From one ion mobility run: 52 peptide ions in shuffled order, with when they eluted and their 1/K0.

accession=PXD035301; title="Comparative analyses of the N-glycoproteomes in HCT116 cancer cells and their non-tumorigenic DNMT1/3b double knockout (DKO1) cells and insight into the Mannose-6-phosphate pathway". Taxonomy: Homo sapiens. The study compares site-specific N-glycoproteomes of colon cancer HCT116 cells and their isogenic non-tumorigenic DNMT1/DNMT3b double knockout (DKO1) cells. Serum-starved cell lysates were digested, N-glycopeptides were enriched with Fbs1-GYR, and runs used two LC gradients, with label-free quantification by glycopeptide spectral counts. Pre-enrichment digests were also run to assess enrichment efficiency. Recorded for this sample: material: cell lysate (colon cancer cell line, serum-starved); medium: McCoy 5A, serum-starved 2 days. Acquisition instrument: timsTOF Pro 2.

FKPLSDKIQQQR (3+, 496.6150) RT 12.9 min; 1/K0 = 0.778
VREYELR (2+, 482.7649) RT 9.2 min; 1/K0 = 0.853
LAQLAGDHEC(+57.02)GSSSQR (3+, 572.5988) RT 9.6 min; 1/K0 = 0.831
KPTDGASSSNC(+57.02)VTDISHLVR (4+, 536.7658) RT 23.6 min; 1/K0 = 0.845
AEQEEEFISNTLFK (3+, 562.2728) RT 38.8 min; 1/K0 = 0.853
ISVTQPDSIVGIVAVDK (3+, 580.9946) RT 41.0 min; 1/K0 = 0.859
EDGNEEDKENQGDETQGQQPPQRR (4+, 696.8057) RT 6.5 min; 1/K0 = 0.914
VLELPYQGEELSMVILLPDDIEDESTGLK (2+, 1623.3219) RT 52.1 min; 1/K0 = 1.464
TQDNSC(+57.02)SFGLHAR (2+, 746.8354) RT 13.7 min; 1/K0 = 1.031
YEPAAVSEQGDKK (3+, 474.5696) RT 8.7 min; 1/K0 = 0.827
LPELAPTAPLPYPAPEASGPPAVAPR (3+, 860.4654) RT 43.2 min; 1/K0 = 1.115
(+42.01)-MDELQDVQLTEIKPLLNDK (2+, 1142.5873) RT 49.2 min; 1/K0 = 1.377
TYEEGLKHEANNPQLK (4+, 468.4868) RT 14.0 min; 1/K0 = 0.793
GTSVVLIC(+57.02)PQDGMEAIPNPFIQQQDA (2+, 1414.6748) RT 50.7 min; 1/K0 = 1.468
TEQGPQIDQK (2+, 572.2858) RT 8.7 min; 1/K0 = 0.902
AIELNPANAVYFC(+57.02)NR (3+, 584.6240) RT 36.5 min; 1/K0 = 0.863
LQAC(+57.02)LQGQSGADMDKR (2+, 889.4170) RT 15.1 min; 1/K0 = 1.126
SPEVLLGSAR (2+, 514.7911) RT 21.4 min; 1/K0 = 0.853
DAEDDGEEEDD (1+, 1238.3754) RT 9.7 min; 1/K0 = 1.517
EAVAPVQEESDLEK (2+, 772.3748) RT 21.4 min; 1/K0 = 1.020
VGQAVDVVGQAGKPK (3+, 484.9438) RT 14.5 min; 1/K0 = 0.853
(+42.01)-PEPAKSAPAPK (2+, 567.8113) RT 11.3 min; 1/K0 = 0.904
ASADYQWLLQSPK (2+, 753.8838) RT 35.5 min; 1/K0 = 1.072
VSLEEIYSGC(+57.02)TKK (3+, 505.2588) RT 24.1 min; 1/K0 = 0.789
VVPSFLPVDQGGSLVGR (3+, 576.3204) RT 41.1 min; 1/K0 = 0.860
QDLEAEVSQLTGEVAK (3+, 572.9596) RT 41.1 min; 1/K0 = 0.867
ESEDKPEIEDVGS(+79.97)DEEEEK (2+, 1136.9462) RT 20.1 min; 1/K0 = 1.223
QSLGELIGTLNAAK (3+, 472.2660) RT 39.2 min; 1/K0 = 0.804
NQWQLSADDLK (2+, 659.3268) RT 28.8 min; 1/K0 = 0.980
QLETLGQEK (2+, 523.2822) RT 12.8 min; 1/K0 = 0.878
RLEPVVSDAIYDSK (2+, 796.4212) RT 25.1 min; 1/K0 = 1.082
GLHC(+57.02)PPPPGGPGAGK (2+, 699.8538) RT 11.0 min; 1/K0 = 0.979
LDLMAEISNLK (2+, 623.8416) RT 44.0 min; 1/K0 = 0.962
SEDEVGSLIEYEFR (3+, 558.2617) RT 41.8 min; 1/K0 = 0.869
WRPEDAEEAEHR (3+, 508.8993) RT 12.8 min; 1/K0 = 0.812
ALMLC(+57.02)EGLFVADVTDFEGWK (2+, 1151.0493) RT 51.7 min; 1/K0 = 1.257
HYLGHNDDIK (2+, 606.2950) RT 6.7 min; 1/K0 = 0.932
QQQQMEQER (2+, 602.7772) RT 0.9 min; 1/K0 = 0.909
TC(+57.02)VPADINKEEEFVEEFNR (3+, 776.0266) RT 37.2 min; 1/K0 = 0.925
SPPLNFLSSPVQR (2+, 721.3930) RT 35.2 min; 1/K0 = 1.001
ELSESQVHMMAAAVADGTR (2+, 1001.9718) RT 31.2 min; 1/K0 = 1.194
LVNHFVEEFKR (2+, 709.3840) RT 20.7 min; 1/K0 = 1.024
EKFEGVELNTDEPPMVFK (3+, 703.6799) RT 37.6 min; 1/K0 = 0.921
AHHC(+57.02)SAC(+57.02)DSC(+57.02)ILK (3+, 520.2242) RT 7.5 min; 1/K0 = 0.790
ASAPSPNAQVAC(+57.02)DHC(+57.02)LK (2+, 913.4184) RT 14.9 min; 1/K0 = 1.130
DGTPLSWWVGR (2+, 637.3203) RT 43.8 min; 1/K0 = 0.937
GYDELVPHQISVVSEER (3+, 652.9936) RT 32.8 min; 1/K0 = 0.881
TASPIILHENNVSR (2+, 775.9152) RT 18.4 min; 1/K0 = 1.053
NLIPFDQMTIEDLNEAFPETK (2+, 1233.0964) RT 50.5 min; 1/K0 = 1.320
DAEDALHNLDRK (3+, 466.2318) RT 16.6 min; 1/K0 = 0.756
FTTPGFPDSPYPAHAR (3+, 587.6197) RT 28.3 min; 1/K0 = 0.882
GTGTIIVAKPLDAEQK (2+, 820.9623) RT 22.5 min; 1/K0 = 1.129